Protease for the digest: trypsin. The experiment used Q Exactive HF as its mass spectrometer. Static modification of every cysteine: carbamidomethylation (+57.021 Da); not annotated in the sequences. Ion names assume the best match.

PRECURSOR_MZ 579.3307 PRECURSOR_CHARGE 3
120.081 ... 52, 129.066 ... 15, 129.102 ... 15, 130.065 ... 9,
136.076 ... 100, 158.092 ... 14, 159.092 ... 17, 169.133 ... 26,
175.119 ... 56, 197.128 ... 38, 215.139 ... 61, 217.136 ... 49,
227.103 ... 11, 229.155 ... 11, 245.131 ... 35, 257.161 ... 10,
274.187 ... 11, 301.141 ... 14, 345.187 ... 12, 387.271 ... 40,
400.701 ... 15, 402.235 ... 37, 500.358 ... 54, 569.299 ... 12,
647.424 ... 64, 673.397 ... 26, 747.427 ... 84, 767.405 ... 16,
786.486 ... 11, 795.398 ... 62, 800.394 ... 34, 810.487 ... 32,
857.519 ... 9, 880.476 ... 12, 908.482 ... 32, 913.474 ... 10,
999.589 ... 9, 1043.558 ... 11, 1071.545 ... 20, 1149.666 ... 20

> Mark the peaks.
175.119 → y1 +R
274.187 → y2 +V
387.271 → y3 +L
500.358 → y4 +L
647.424 → y5 +F
810.487 → y6 +Y
1149.666 → y9 +PEI
747.427 → y12(2+) +STR
158.092 → y1-17
257.161 → y2-17
569.299 → b5-18
795.398 → b7-18
908.482 → b8-18
1071.545 → b9-18
215.139 → a2
227.103 → PE internal
345.187 → STR internal
120.081 → imm. F
136.076 → imm. Y

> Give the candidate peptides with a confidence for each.
EISTRPEIYFLLVR [99%]

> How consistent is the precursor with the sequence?
Referenced to the computed m/z of 579.3296, the error is +2.0 ppm.

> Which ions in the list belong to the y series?
y1, y2, y3, y4, y5, y6, y9 and y12.

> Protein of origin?
Phosphoinositide phospholipase C (DPMN_018335, A0A9D4S899), residues 45 to 58.